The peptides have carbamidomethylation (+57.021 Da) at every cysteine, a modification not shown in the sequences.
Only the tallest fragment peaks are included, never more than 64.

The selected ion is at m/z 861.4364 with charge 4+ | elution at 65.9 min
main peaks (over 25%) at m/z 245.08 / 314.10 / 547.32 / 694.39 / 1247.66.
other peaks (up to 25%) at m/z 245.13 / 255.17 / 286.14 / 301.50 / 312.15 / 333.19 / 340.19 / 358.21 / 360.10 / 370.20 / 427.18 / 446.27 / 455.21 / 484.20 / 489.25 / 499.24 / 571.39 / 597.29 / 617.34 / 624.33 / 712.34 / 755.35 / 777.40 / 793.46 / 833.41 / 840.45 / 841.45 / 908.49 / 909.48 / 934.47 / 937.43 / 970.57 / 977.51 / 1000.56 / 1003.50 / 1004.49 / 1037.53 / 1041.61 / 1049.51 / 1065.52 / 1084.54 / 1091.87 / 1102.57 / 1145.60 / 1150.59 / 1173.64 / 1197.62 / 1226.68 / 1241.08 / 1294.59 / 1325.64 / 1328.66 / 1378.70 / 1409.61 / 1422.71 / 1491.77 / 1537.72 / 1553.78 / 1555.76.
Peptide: AVDEN[Deamidated]IPQPERDVDKPFLMPIEDVFTITGR (35%)
Fragment matches: y11 at 1247.66 | y6 at 694.39 | y5 at 547.32 | int(DE) at 245.08 | y9 at 1037.53 | y8 at 908.49 | b3 at 286.14 | int(DEN[Deamidated]) at 360.10 | y4 at 446.27 | y12 at 1378.70 | int(PFL) at 358.21 | y7 at 793.46 | y3 at 333.19 | int(PF) at 245.13 | int(EN[Deamidated]IP) at 455.21 | b23++ at 1325.64 | y10 at 1150.59 | y13 at 1491.77 | int(PFLM) at 489.25 | b27++ at 1555.76 | int(PIE) at 340.19 | y11++ at 624.33

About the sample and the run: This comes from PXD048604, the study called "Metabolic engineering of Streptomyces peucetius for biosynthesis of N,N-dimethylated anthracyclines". The biological material was derived from Streptomyces peucetius subsp. caesius. The peptides come from proteins digested with trypsin. The peptide ions were fragmented by HCD; the mass spectrometer was Q Exactive HF.